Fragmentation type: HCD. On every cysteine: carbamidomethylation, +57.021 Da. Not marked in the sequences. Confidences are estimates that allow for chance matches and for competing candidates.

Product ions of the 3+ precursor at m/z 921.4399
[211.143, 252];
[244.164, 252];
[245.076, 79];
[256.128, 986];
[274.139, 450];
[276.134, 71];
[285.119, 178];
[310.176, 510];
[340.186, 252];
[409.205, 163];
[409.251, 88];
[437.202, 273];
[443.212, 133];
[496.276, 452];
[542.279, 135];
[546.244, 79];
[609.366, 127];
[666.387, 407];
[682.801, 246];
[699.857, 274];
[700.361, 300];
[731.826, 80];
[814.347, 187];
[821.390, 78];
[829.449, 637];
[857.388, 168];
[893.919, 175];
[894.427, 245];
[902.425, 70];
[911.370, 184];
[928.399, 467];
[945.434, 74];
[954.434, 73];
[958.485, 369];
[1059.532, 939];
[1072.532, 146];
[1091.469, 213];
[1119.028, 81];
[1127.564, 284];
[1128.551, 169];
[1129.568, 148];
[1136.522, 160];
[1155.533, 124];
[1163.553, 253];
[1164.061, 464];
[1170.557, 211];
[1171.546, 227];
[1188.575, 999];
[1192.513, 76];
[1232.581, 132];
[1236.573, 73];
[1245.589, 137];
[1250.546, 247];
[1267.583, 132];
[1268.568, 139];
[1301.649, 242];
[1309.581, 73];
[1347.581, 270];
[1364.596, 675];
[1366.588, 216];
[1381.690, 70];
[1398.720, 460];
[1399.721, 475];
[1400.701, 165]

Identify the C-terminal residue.
Lysine (K).

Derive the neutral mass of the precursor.
M = (m/z − 1.00728) × 3 = 2761.298 Da.

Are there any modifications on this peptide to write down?
The answer is no.

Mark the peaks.
310.176 -> y2 | 409.251 -> y3 | 496.276 -> y4 | 609.366 -> y5 | 666.387 -> y6 | 829.449 -> y7 | 958.485 -> y8 | 1059.532 -> y9 | 1188.575 -> y10 | 1301.649 -> y11 | 1398.720 -> y12 | 699.857 -> y12++ | 1163.553 -> y20++ | 274.139 -> b3 | 437.202 -> b4 | 1136.522 -> b10 | 1250.546 -> b11 | 1364.596 -> b12 | 682.801 -> b12++ | 1170.557 -> y10-H2O | 1171.546 -> y10-NH3 | 1381.690 -> y12-NH3 | 1236.573 -> y21-NH3++ | 256.128 -> b3-H2O | 1347.581 -> b12-NH3 | 893.919 -> b16-H2O++ | 409.205 -> a4 | 211.143 -> PL internal | 245.076 -> DE internal | 340.186 -> PLE internal | 700.361 -> y12++ 13C | 894.427 -> b16-H2O++ 13C | 1164.061 -> y20++ 13C | 1399.721 -> y12 13C

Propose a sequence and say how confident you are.
SSVYPTKDEENNPLETEYGLSVYK (confidence 99%)

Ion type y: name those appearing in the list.
y2, y3, y4, y5, y6, y7, y8, y9, y10, y11, y12 and y20.